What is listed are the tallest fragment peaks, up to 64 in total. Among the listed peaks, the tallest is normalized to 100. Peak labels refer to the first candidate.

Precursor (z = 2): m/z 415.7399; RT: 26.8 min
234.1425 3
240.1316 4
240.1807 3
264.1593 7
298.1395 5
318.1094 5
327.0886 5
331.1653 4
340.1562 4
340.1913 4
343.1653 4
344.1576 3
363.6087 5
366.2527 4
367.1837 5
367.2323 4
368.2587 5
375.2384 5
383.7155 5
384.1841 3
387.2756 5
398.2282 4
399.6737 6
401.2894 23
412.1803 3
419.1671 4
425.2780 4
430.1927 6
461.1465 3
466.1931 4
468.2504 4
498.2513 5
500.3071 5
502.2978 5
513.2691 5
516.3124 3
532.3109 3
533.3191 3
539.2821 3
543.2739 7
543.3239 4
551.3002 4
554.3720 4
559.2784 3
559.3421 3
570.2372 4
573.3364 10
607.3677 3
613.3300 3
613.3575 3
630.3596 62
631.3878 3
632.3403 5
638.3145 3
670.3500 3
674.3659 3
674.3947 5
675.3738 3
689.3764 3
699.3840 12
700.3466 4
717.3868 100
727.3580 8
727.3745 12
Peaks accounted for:
401.2894  y3 +LIR
516.3124  y4 +D
573.3364  y5 +G
630.3596  y6 +G
717.3868  y7 +S
430.1927  b5
543.2739  b6 +L
613.3300  y6-NH3
699.3840  y7-H2O
240.1316  b3-H2O
412.1803  b5-H2O
Top hit: LSGGDLIR
How sure: 0.99
PTMs: none
Elemental formula: C35H63N11O12
Calculated monoisotopic mass: 829.4658 Da
Precursor error: -0.6 ppm
Share of listed intensity explained: 51%
Backbone bonds with an ion: 6 of 7
Measured neutral mass: 829.465 Da

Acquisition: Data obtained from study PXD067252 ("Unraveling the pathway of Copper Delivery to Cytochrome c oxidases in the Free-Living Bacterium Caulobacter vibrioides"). The material is from Caulobacter vibrioides NA1000. The sample: strain: NA1000; material: whole cells. Proteolysis: trypsin. Analysis was carried out on timsTOF Pro.